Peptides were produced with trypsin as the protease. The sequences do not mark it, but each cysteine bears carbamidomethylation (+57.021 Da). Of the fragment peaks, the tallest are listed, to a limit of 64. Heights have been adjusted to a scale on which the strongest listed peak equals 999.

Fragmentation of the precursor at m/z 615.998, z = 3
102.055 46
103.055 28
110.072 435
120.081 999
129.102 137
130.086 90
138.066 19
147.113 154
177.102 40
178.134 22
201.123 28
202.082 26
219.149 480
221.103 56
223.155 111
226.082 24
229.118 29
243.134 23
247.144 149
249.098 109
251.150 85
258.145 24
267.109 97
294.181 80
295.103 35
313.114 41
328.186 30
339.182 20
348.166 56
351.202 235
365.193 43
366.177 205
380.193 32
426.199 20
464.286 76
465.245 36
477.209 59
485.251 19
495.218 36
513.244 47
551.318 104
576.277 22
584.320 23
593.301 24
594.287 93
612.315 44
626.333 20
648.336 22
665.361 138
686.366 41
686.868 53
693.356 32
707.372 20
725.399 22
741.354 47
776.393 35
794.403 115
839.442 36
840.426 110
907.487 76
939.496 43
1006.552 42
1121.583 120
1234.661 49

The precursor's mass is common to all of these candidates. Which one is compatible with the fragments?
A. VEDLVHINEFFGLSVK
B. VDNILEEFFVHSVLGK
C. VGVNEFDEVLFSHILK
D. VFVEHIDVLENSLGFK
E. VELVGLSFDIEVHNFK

Candidate D. Matched ions (b and y): 3 for A, 1 for B, 1 for C, 18 for D and 3 for E.

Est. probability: 0.99
Fragment ions: 147.113 is y1, 294.181 is y2, 351.202 is y3, 464.286 is y4, 551.318 is y5, 665.361 is y6, 794.403 is y7, 907.487 is y8, 1006.552 is y9, 1121.583 is y10, 1234.661 is y11, 686.366 is y12^2, 247.144 is b2, 612.315 is b5, 725.399 is b6, 840.426 is b7, 939.496 is b8, 648.336 is b11^2, 129.102 is y1-H2O, 130.086 is y1-NH3, 776.393 is y7-H2O, 219.149 is a2, 584.320 is a5, 201.123 is internal SL, 202.082 is internal NS, 223.155 is internal HI-CO, 229.118 is internal VE, 243.134 is internal LE, 249.098 is internal EH-H2O, 251.150 is internal HI, 258.145 is internal SLG, 267.109 is internal EH, 328.186 is internal IDV, 348.166 is internal VEH-H2O, 366.177 is internal VEH, 380.193 is internal EHI, 465.245 is internal HIDV, 495.218 is internal EHID, 513.244 is internal FVEH, 102.055 is imm(E), 110.072 is imm(H), 120.081 is imm(F), 686.868 is y12^2 M+1